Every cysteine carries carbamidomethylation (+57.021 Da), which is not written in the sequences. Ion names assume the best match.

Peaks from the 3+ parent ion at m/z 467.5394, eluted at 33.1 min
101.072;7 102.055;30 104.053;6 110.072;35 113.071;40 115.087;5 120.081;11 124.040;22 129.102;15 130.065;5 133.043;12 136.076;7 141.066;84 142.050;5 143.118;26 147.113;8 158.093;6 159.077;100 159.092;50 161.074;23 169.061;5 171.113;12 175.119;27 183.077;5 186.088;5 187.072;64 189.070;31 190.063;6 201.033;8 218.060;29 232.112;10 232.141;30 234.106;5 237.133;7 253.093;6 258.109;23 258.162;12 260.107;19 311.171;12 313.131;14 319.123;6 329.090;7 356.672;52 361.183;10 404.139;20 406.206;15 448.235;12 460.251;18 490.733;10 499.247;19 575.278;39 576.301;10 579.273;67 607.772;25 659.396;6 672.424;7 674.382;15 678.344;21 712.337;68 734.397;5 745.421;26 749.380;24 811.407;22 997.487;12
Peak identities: 175.119 is y1 +R; 232.141 is y2 +G; 361.183 is y3 +E; 460.251 is y4 +V; 575.278 is y5 +D; 712.337 is y6 +H; 356.672 is y6^2+; 811.407 is y7 +V; 406.206 is y7^2+; 997.487 is y8 +W; 499.247 is y8^2+; 607.772 is y10^2+ +GC; 187.072 is b2 +GE; 158.093 is y1-17; 490.733 is y8-17^2+; 169.061 is b2-18; 159.077 is a2; 190.063 is GC-28 internal; 218.060 is GC internal; 237.133 is VH internal; 253.093 is HD internal; 404.139 is GCW internal; 102.055 is E immonium; 110.072 is H immonium; 133.043 is C(cam) immonium; 159.092 is W immonium
Best candidate: GEGCWVHDVEGR [very strong]
Molecular formula: C58H85N19O20S | Monoisotopic mass: 1399.5939 Da | Cleavages seen: 9 of 11 | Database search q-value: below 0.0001 | Precursor neutral mass: 1399.596 Da

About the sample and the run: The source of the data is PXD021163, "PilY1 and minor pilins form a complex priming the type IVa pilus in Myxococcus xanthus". The sample analysed here came from Myxococcus xanthus DK 1622. Conditions of this sample: strain: DK1622 derivative. Cleaved with trypsin. The instrument in this experiment was Q Exactive.